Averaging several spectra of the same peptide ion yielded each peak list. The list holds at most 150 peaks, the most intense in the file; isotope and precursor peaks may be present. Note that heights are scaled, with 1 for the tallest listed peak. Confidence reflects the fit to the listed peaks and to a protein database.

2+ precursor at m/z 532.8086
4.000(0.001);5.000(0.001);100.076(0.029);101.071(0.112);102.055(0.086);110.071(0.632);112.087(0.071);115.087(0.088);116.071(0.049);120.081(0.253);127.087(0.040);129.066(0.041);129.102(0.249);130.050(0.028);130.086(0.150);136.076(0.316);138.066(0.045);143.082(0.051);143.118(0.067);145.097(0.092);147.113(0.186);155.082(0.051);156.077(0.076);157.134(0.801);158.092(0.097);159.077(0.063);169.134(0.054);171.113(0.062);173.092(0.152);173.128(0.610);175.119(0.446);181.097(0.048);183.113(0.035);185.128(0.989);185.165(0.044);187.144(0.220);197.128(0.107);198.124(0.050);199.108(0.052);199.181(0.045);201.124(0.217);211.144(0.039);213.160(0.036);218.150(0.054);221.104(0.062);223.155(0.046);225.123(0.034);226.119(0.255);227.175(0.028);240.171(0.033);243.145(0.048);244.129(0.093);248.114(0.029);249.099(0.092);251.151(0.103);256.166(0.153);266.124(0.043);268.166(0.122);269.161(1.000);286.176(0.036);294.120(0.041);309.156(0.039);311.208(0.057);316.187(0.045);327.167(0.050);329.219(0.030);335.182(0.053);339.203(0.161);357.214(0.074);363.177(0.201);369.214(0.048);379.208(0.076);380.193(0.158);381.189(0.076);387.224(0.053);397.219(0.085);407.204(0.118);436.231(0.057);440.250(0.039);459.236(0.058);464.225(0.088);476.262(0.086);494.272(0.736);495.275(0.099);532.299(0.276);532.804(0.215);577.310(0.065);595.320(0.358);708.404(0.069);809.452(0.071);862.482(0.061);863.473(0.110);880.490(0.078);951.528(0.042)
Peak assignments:
y2 +HL: 269.161
y3 +Q: 397.219
y4 +P: 494.272
y5 +T: 595.320
y6 +I: 708.404
y7 +T: 809.452
y8 +A: 880.490
y9 +A: 951.528
y9 2+: 476.262
b2 +LA: 185.128
b3 +A: 256.166
b4 +T: 357.214
y2-H2O: 251.151
y3-H2O: 379.208
y3-NH3: 380.193
y5-H2O: 577.310
y8-H2O: 862.482
b4-H2O: 339.203
a2: 157.134
a4: 329.219
precursor 2+: 532.804
internal AA-CO: 115.087
internal AA: 143.082
internal AT-CO: 145.097
internal AT-H2O: 155.082
internal TP-CO: 171.113
internal AT: 173.092
internal TP-H2O: 181.097
internal PQ-CO: 198.124
internal TP: 199.108
internal PQ: 226.119
internal AAT: 244.129
internal QH: 266.124
internal ATI-H2O: 268.166
internal ATI: 286.176
internal TPQ-H2O: 309.156
internal TIT: 316.187
internal TPQ: 327.167
internal PQH: 363.177
internal ATIT: 387.224
internal ITPQ: 440.250
internal TPQH: 464.225
imm. Q: 101.071
imm. H: 110.071
y4 iso1: 495.275
First choice: LAATITPQHL (prob. 99%)
Formula: C48H81N13O14; Intensity explained: 61%; Bond coverage: 8 of 9; Organism: Escherichia coli; Residues the ladder does not order: H9-L10

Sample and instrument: Sample: Escherichia coli. Fragmented by HCD.